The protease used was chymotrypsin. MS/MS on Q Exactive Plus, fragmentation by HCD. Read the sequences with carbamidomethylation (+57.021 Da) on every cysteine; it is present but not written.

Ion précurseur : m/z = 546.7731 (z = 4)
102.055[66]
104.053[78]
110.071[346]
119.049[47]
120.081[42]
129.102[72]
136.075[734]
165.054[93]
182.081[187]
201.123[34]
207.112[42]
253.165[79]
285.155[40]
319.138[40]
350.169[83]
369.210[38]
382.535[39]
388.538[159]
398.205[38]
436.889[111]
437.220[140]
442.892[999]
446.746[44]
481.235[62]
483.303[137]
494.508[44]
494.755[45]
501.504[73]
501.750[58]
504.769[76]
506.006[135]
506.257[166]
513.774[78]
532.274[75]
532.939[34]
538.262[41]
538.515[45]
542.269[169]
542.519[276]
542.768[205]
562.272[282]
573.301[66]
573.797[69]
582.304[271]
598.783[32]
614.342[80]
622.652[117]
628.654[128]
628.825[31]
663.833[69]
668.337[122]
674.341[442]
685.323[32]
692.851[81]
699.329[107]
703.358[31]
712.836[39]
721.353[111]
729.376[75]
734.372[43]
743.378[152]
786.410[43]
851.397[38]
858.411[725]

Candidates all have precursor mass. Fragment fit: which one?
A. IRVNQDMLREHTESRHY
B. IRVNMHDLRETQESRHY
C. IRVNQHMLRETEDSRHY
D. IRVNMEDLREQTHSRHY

Choice D (IRVNMEDLREQTHSRHY).

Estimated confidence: 99%
Identified fragments: 442.892 [y10^3+], 136.075 [Y immonium], 858.411 [b7], 110.071 [H immonium], 562.272 [y4], 542.519 [precursor-NH3^4+], 542.768 [precursor-NH3^4+ isotope], 182.081 [y1], 542.269 [precursor-H2O^4+], 743.378 [b6], 483.303 [b4], 668.337 [b16^3+], 622.652 [b15^3+], 721.353 [y11^2+], 699.329 [y5], 350.169 [y5^2+], 692.851 [b11^2+], 614.342 [b5], 253.165 [b2-NH3], 104.053 [M immonium], 663.833 [y10^2+], 102.055 [E immonium], 481.235 [y11^3+], 734.372 [b12-H2O^2+], 319.138 [y2], 712.836 [y11-NH3^2+], 851.397 [y13^2+], 598.783 [y9-NH3^2+], 628.825 [b10^2+]